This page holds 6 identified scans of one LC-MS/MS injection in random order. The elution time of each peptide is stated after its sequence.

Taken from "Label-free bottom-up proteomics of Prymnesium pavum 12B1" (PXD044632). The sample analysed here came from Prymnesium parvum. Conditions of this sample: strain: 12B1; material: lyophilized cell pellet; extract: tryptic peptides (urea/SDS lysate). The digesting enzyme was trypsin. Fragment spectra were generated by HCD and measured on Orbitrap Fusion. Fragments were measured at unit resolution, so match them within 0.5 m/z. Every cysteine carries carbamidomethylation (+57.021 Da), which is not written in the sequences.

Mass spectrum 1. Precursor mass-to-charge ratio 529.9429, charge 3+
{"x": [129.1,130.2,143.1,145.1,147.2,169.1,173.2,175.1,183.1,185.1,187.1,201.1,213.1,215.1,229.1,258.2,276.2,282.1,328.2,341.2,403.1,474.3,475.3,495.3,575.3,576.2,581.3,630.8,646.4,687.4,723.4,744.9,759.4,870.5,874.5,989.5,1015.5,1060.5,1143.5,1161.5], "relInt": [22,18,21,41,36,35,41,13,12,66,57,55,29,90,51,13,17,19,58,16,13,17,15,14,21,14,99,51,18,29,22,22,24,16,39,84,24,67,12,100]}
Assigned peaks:
y1 +K	147.2
y2 +E	276.2
y5 +DRV	646.4
y6 +L	759.4
y7 +D	874.5
y8 +D	989.5
y8²⁺	495.3
y9 +A	1060.5
y10 +T	1161.5
y10²⁺	581.3
y11²⁺ +V	630.8
y12²⁺ +L	687.4
y13²⁺ +D	744.9
b2 +VD	215.1
b3 +L	328.2
y1-H2O	129.1
y2-H2O	258.2
a2	187.1
Sequence: VDLVTADDLDRVEK, probability 0.99
Recorded at 74.6 min

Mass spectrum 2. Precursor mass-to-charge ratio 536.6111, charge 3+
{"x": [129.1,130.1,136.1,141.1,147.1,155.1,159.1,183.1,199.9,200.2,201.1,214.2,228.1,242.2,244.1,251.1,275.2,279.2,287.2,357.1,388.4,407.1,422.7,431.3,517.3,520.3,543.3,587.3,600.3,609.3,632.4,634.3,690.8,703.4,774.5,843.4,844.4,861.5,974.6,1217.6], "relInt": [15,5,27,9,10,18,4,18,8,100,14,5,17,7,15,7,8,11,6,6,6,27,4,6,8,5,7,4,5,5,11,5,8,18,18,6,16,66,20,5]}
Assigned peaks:
y1 +K	147.1
y2 +K	275.2
y3 +L	388.4
y4 +E	517.3
y5 +D	632.4
y6 +A	703.4
y7 +A	774.5
y8 +S	861.5
y8²⁺	431.3
y9 +I	974.6
y11 +DQ	1217.6
y11²⁺	609.3
y12²⁺ +Y	690.8
b2 +NI	228.1
b5 +YDQ	634.3
y1-H2O	129.1
y8-H2O	843.4
y8-NH3	844.4
y11-H2O²⁺	600.3
a2	200.2
immonium Y	136.1
Sequence: NIYDQISAADELKK, probability 0.99
Recorded at 78.3 min

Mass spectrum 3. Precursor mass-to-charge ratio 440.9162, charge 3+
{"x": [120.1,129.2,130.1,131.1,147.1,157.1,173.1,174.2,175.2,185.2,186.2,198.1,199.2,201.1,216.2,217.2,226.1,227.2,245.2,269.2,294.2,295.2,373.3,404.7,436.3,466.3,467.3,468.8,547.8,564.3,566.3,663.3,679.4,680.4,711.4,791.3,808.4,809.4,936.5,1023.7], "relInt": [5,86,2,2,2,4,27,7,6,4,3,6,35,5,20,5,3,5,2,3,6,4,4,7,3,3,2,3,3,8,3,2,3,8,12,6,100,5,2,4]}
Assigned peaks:
y3 +NFR	436.3
y4 +Q	564.3
y5 +F	711.4
y6 +P	808.4
y6²⁺	404.7
y7 +K	936.5
y7²⁺	468.8
y8 +S	1023.7
y9²⁺ +A	547.8
b2 +LI	227.2
y1-H2O	157.1
a2	199.2
immonium F	120.1
y6 isotope	809.4
Sequence: LIASKPFQNFR, probability 0.99
Recorded at 60.5 min

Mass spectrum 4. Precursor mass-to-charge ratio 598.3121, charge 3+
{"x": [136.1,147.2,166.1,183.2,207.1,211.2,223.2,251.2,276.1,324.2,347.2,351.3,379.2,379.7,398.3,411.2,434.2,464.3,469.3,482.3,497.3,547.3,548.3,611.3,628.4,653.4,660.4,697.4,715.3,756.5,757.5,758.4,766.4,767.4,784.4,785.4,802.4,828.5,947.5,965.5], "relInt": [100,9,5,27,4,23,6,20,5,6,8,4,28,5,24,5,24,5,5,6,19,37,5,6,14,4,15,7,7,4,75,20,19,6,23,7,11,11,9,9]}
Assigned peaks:
y1 +K	147.2
y2 +E	276.1
y3 +A	347.2
y4 +S	434.2
y5 +I	547.3
y6 +I	660.4
y7 +P	757.5
y7²⁺	379.2
y8 +A	828.5
b2 +IH	251.2
b3 +F	398.3
b4 +V	497.3
b5 +M	628.4
b6 +S	715.3
b7 +S	802.4
b8 +Y	965.5
b6-H2O	697.4
b7-H2O	784.4
b8-H2O	947.5
a2	223.2
a4	469.3
immonium Y	136.1
y5 isotope	548.3
y7 isotope	758.4
b7-H2O isotope	785.4
Sequence: IHFVMSSYAPIISAEK, probability 0.99
Recorded at 92.1 min

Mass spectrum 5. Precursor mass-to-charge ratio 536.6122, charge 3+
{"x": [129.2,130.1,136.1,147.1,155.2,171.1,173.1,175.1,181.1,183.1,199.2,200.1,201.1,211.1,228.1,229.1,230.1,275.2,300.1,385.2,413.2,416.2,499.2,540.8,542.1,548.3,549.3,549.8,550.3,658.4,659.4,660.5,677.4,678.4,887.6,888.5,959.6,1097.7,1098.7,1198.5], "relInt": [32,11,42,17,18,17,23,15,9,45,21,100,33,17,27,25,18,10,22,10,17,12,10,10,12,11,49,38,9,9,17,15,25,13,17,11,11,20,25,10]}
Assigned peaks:
y1 +K	147.1
y2 +K	275.2
y4 +SW	548.3
y5 +E	677.4
y8²⁺ +EYL	542.1
y12³⁺	499.2
b2 +LP	211.1
y1-H2O	129.2
y5-H2O	659.4
b11-H2O²⁺	658.4
a2	183.1
immonium Y	136.1
y5 isotope	678.4
Sequence: LPTVDEYLESWKK, probability 0.99
Recorded at 97.4 min

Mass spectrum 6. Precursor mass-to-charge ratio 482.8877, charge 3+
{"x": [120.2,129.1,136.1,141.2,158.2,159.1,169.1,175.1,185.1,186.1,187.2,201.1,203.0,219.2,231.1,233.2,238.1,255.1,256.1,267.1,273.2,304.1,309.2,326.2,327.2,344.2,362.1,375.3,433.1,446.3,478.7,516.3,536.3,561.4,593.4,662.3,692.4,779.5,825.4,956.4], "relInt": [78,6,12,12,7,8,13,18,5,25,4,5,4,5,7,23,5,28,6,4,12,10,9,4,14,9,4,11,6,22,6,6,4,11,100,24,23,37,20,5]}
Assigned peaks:
y1 +R	175.1
y2 +E	304.1
y3 +E	433.1
y4 +K	561.4
y5 +T	662.3
y6 +Y	825.4
y7 +M	956.4
y7²⁺	478.7
y8²⁺ +D	536.3
y9²⁺ +D	593.4
y1-NH3	158.2
a2	233.2
immonium F	120.2
immonium Y	136.1
Sequence: FLDDMYTKEER, probability 0.99
Recorded at 61.8 min